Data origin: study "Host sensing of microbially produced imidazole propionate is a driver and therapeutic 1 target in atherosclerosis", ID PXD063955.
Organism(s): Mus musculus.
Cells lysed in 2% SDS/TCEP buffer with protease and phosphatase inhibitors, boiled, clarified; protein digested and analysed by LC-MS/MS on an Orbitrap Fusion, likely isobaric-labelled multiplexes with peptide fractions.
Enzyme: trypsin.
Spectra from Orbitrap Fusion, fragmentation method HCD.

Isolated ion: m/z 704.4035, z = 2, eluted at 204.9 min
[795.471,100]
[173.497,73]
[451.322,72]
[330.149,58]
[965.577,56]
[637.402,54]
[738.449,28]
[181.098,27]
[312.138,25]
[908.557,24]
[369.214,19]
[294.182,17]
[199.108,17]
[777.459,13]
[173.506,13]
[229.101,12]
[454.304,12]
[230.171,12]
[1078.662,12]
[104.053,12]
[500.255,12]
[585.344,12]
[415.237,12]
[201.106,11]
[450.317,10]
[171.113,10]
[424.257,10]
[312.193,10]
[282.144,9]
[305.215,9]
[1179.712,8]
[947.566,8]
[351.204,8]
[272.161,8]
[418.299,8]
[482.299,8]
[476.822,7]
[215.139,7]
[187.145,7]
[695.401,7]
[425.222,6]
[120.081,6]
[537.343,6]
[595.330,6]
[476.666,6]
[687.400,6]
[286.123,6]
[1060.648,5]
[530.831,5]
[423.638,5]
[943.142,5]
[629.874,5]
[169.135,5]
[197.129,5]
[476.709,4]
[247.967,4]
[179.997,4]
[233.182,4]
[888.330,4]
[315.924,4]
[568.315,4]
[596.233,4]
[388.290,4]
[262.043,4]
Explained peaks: 795.471 -> y4, 451.322 -> y1, 330.149 -> b3, 965.577 -> y6, 637.402 -> y2, 738.449 -> y3, 181.098 -> int PT-18, 312.138 -> b3-18, 908.557 -> y5, 369.214 -> int PTLG, 294.182 -> int PTL-18, 199.108 -> int PT, 777.459 -> y4-18, 229.101 -> b2, 1078.662 -> y7, 104.053 -> imm. M, 500.255 -> b5, 201.106 -> a2, 171.113 -> int LG, 312.193 -> int PTL, 305.215 -> tag ion, 1179.712 -> y8, 947.566 -> y6-18, 272.161 -> int TLG, 482.299 -> int PTLGL, 215.139 -> int TL, 187.145 -> int TL-28, 695.401 -> parent-18^2, 425.222 -> b4-18, 595.330 -> b6-18, 1060.648 -> y7-18, 530.831 -> y7-18^2, 629.874 -> y9-18^2, 197.129 -> int TL-18
Rank 1: MPTLGLGTWK[TMTpro] [firm, 99%]
Calculated monoisotopic mass: 1406.7916 Da; Matched intensity: 72%; Protein: Aldo-keto reductase family 1 member B1 (Akr1b1, P45376); Residues: 13-22; Taxon: Mus musculus; Precursor neutral mass: 1406.792 Da; Stretches of unproven order: M1-P2